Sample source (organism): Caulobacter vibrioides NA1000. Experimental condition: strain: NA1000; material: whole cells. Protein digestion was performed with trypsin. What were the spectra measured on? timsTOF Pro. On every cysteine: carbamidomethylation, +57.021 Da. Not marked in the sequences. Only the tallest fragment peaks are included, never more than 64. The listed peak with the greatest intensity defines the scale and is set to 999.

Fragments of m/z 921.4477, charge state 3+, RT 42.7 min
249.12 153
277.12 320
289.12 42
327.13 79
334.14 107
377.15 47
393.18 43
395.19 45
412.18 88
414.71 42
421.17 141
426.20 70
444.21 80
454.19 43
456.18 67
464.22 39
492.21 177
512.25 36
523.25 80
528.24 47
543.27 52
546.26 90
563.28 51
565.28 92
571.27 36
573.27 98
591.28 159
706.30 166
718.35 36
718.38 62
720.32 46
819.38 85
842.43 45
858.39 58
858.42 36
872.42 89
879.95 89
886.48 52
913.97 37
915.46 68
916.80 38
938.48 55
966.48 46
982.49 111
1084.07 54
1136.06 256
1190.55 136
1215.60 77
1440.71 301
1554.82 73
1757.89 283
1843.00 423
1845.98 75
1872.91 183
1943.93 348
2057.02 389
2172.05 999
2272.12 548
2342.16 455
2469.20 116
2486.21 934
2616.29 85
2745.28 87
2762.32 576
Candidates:
1) FEGSAVDLADGFIHLSAGEQAQETAAK [90%]
Modifications: none | Explained intensity: 69% | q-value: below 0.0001 | Protein's organism: Caulobacter vibrioides | Residues whose order the peaks leave open: F1-E2, G11-I13, H14-L15, S16-Q20, A21-K27
Peak labels:
a2	249.12
b2	277.12
b3	334.14
y8-H2O++	414.71
b4	421.17
b5	492.21
y11-H2O++	543.27
a6	563.28
b6-H2O	573.27
b6	591.28
b7	706.30
y7	718.38
b8	819.38
y16-NH3++	842.43
b9-H2O	872.42
p-H2O+++	915.46
y22++	1136.06
y12	1190.55
y14	1440.71
y17	1757.89
y18	1872.91
y19	1943.93
y20	2057.02
y21	2172.05
y23	2342.16
y25-NH3	2469.20
y25	2486.21
p	2762.32